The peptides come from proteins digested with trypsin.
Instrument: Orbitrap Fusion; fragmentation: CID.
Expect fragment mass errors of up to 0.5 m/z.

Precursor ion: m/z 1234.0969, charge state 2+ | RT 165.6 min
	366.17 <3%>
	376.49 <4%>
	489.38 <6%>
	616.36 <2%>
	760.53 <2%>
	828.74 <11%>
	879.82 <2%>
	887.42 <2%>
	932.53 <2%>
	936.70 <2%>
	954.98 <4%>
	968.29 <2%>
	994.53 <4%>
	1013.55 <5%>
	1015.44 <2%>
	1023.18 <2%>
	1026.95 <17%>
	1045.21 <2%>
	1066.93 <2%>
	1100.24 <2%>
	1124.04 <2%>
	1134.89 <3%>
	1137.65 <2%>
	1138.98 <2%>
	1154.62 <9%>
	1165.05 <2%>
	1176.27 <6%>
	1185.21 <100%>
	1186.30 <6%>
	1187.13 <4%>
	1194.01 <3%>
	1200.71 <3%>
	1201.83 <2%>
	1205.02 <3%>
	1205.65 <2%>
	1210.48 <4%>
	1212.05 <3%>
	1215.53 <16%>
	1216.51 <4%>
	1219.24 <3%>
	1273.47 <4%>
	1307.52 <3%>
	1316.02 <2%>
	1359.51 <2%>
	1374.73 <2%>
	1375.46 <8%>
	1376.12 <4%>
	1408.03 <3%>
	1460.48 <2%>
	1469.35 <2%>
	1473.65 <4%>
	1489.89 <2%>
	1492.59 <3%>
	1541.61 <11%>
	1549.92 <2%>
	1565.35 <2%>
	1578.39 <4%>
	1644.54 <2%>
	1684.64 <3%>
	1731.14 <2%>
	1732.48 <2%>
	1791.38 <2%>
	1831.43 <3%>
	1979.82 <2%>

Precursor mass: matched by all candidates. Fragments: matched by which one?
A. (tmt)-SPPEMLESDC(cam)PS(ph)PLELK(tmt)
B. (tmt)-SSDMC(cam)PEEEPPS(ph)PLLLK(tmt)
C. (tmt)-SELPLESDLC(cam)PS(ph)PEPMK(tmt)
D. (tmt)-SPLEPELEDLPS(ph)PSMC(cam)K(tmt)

A, that is, (tmt)-SPPEMLESDC(cam)PS(ph)PLELK(tmt). Matched b and y ions: 7 for A, 3 for B, 3 for C and 1 for D.

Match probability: 99%
Assignments: 376.49 y1 | 489.38 y2 | 828.74 y5 | 994.53 y7-H3PO4 | 1013.55 b7 | 1026.95 y16-H3PO4²⁺ | 1154.62 y8-H3PO4 | 1185.21 precursor-H3PO4²⁺ | 1215.53 b9 | 1216.51 b9 isotope | 1375.46 b10 | 1541.61 b12-H3PO4